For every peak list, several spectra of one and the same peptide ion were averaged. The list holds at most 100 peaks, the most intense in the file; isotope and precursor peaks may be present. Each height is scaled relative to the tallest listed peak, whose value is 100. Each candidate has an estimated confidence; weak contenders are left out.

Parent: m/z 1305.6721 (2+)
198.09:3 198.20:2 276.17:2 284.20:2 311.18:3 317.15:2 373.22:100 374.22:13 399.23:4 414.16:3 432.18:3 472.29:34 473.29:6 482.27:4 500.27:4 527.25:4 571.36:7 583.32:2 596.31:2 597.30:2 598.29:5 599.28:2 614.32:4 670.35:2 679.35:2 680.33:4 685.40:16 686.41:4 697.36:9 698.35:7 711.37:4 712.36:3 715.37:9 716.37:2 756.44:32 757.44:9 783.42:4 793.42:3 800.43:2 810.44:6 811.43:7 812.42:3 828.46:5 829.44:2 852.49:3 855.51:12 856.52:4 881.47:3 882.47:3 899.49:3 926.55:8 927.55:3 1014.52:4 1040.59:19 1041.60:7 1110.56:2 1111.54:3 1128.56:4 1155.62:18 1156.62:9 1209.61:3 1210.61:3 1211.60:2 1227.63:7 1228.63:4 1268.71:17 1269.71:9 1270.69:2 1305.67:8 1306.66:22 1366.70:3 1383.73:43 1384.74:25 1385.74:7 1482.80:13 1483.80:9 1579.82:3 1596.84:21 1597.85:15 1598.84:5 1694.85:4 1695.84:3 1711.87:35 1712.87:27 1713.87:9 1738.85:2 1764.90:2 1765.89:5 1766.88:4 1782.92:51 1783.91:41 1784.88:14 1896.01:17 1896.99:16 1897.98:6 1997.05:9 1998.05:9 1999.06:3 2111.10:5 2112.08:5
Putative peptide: VALDTNTLADNVDLDNAVANVVPTR
ID confidence: confident, 99%
Modified residues: none | Elemental formula: C110H184N32O41 | Calculated monoisotopic mass: 2609.3297 Da | Bonds covered: 21 of 24 | Protein: Outer membrane usher protein FimD (fimD, P30130) | Position in protein: 758-782 | Species: Escherichia coli | Order not shown by the fragments: V1-L3, T24-R25
Peak annotations:
373.22	y3
1782.92	y17
1383.73	y13
1783.91	y17 M+1
1711.87	y16
472.29	y4
756.44	y7
1712.87	y16 M+1
1384.74	y13 M+1
1596.84	y15
1040.59	y10
1155.62	y11
1268.71	y12
1896.01	y18
685.40	y6
1896.99	y18 M+1
1597.85	y15 M+1
1784.88	y17 M+2
1482.80	y14
374.22	y3 M+1
855.51	y8
757.44	y7 M+1
1713.87	y16 M+2
1997.05	y19
1483.80	y14 M+1
697.36	b7-H2O
1269.71	y12 M+1
1156.62	y11 M+1
715.37	b7
1998.05	y19 M+1
1305.67	parent²⁺
926.55	y9
1041.60	y10 M+1
1227.63	b12
571.36	y5
1385.74	y13 M+2
698.35	b7-NH3
811.43	b8-NH3
1897.98	y18 M+2
810.44	b8-H2O
473.29	y4 M+1
2111.10	y20
1765.89	y17-NH3
1598.84	y15 M+2
828.46	b8
2112.08	y20 M+1
686.41	y6 M+1
614.32	b6
856.52	y8 M+1
399.23	b4
1128.56	b11
1228.63	b12 M+1
1766.88	y17-NH3 M+1
1694.85	y16-NH3
500.27	b5
1014.52	b10
482.27	b5-H2O
1999.06	y19 M+2
882.47	b9-NH3
899.49	b9
1210.61	b12-NH3
881.47	b9-H2O
927.55	y9 M+1
432.18	int DTNT
1366.70	y13-NH3
1695.84	y16-NH3 M+1
1111.54	b11-NH3
1579.82	y15-NH3
1209.61	b12-H2O
1270.69	y12 M+2
596.31	b6-H2O
716.37	b7 M+1
1764.90	y17-H2O
317.15	int TNT
1211.60	b12-NH3 M+1
597.30	b6-NH3
276.17	y2
1110.56	b11-H2O
284.20	b3

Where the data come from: Sample species: Escherichia coli. The data were collected using HCD fragmentation.